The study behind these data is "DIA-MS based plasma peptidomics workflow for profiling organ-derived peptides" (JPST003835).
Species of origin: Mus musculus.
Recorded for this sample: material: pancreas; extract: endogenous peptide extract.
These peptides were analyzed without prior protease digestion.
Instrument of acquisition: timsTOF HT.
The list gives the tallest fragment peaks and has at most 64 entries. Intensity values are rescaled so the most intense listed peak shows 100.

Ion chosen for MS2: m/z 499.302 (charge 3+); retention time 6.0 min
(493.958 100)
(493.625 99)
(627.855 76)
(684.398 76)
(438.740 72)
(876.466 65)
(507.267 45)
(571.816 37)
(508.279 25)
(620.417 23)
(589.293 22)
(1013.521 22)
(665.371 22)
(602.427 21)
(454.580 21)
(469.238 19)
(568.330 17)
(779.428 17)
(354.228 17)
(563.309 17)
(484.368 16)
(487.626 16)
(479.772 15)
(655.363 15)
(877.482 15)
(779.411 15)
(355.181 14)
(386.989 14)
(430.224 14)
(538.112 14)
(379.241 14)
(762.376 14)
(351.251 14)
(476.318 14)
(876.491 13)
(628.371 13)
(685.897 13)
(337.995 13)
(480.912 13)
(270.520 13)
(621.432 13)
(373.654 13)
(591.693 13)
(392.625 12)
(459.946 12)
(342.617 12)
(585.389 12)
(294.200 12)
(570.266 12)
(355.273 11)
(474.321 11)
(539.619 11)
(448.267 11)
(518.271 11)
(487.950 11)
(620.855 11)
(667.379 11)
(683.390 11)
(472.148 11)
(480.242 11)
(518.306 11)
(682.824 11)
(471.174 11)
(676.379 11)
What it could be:
1) KIIKHPNFNRKT (prob. 99%)
Modifications: none; Chemical formula: C68H114N22O16; Intensity explained: 50%; Measured neutral mass: 1494.884 Da
What each peak is:
355.273: b3
379.241: int IKH
430.224: y7-NH3²⁺
438.740: y7²⁺
493.625: precursor-NH3³⁺
493.958: precursor-NH3³⁺ iso1
507.267: y8²⁺
518.306: y4
620.417: b5
627.855: y10²⁺
665.371: y5
684.398: y11²⁺
762.376: y6-NH3
779.411: y6
876.466: y7
1013.521: y8